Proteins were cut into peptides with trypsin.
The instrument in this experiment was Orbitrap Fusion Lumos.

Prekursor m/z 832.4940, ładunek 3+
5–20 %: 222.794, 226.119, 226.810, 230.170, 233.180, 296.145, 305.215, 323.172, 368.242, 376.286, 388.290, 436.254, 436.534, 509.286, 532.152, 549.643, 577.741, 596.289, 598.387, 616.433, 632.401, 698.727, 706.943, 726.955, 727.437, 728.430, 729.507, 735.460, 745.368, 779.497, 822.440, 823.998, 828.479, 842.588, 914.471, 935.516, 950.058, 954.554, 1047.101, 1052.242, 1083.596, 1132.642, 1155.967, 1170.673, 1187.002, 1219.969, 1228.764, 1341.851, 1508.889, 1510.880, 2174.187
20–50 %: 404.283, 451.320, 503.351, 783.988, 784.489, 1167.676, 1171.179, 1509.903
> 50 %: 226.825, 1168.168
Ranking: {"(+304.21)-VVLYGSGK(+304.21)ENIEFK(+304.21)": "very strong"}
Intensity explained: 23% | Observed mass: 2494.460 Da | Stretches of unproven order: G5-K8
Identified fragments:
451.320: y1
598.387: y2
727.437: y3
954.554: y5
1083.596: y6
404.283: b1
503.351: b2
616.433: b3
779.497: b4
706.943: b8(2+)
828.479: b10(2+)
376.286: a1
305.215: cleaved tag